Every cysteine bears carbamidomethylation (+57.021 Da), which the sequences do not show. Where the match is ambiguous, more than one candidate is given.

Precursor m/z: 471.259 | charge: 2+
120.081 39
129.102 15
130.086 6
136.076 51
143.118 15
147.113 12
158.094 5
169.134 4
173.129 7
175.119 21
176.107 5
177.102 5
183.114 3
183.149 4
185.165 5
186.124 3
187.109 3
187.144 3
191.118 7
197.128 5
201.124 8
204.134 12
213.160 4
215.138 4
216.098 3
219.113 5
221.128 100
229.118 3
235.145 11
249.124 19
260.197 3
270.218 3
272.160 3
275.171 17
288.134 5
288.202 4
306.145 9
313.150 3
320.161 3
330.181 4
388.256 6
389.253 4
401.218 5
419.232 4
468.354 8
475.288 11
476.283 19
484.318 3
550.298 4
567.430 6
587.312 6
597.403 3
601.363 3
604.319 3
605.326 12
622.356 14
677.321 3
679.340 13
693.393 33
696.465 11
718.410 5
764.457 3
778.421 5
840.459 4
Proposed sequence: TFAFSLAGK - 0.99
Monoisotopic mass: 940.5018 Da | Matched intensity: 57% | Bonds covered: 8 of 8 | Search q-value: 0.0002 | Measured neutral mass: 940.503 Da
Peak labels:
120.081 39 Imm-F
129.102 15 y1-H2O+
130.086 6 y1-NH3+
136.076 51 ?
143.118 15 ?
147.113 12 y1+
158.094 5 ?
169.134 4 ?
173.129 7 internal SL-CO
175.119 21 ?
176.107 5 ?
177.102 5 ?
183.114 3 internal SL-H2O
183.149 4 ?
185.165 5 ?
186.124 3 y2-H2O+
187.109 3 y2-NH3+
187.144 3 ?
191.118 7 internal FA-CO
197.128 5 ?
201.124 8 internal SL
204.134 12 y2+
213.160 4 ?
215.138 4 ?
216.098 3 ?
219.113 5 internal FA
221.128 100 a2+
229.118 3 ?
235.145 11 ?
249.124 19 b2+
260.197 3 ?
270.218 3 ?
272.160 3 internal SLA
275.171 17 y3+
288.134 5 internal AFS-H2O
288.202 4 ?
306.145 9 internal AFS
313.150 3 ?
320.161 3 b3+
330.181 4 ?
388.256 6 y4+
389.253 4 ?
401.218 5 ?
419.232 4 internal AFSL
468.354 8 ?
475.288 11 y5+
476.283 19 ?
484.318 3 ?
550.298 4 ?
567.430 6 ?
587.312 6 ?
597.403 3 ?
601.363 3 ?
604.319 3 ?
605.326 12 y6-NH3+
622.356 14 y6+
677.321 3 ?
679.340 13 ?
693.393 33 y7+
696.465 11 ?
718.410 5 ?
764.457 3 ?
778.421 5 ?
840.459 4 y8+

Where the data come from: Sample details: organism: Metallosphaera javensis; material: whole cells; treatment: none (host monoculture). Proteins were digested with trypsin. Spectra from Orbitrap Exploris 480, fragmentation method HCD.